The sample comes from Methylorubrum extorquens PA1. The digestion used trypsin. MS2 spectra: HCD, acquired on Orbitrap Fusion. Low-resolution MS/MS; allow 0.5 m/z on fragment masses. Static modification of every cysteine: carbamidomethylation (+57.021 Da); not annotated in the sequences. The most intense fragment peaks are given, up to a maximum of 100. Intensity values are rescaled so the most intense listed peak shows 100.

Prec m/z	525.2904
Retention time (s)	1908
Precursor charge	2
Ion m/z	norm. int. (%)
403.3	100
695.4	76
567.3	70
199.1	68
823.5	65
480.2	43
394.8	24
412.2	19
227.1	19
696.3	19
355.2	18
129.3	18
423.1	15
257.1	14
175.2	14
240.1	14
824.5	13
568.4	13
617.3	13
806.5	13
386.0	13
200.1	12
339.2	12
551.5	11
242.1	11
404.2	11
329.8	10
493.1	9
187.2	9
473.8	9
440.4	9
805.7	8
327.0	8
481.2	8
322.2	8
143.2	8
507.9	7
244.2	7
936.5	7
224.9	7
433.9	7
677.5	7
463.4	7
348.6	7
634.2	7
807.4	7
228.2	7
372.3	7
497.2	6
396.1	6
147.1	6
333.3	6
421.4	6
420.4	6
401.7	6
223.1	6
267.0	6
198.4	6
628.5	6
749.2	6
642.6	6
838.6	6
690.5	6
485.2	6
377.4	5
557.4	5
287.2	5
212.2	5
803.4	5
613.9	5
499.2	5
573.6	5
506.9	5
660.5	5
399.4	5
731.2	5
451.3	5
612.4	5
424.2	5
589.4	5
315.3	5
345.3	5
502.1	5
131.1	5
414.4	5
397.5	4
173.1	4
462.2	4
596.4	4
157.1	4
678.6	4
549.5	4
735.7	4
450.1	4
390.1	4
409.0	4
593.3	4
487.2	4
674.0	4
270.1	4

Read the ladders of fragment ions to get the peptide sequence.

A neutral mass of 1048.566 Da follows from the precursor at m/z 525.2904 with charge 2+.

y series, C-terminal residue first, counted from water plus a proton (19.018):
y1 175.2: +156.2 = R
y2 322.2: +147.0 = F
y4 480.2: +158.0 = a gap that could be A + S, or G + T
y5 567.3: +87.1 = S
y6 695.4: +128.1 = K/Q
y7 823.5: +128.1 = K/Q
y8 936.5: +113.0 = L/I
MH+ exceeds the last y ion by 113.1, corresponding to L/I

b ladder, starting at 1.007 for a proton, read from the N-terminus:
b2 227.1: +226.1 = a gap that could be E + P, or L/I + L/I
b3 355.2: +128.1 = K/Q

From these steps alone: LL(K/Q)(K/Q)S<158.0>FR. I and L are not distinguished.

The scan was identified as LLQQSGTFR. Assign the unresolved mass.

GT accounts for the 158.0 gap (calc. 158.069).
Its calculated mass is 1048.567 Da, and the precursor gives 1048.566.

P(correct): 0.99
Matched peaks: y1-H2O = 157.1; y1 = 175.2; a2 = 199.1; b2 = 227.1; y2 = 322.2; b3 = 355.2; y7-H2O^2 = 403.3; y7^2 = 412.2; y4 = 480.2; y4+i = 481.2; y5 = 567.3; y5+i = 568.4; y6 = 695.4; y6+i = 696.3; y7 = 823.5; y7+i = 824.5; y8 = 936.5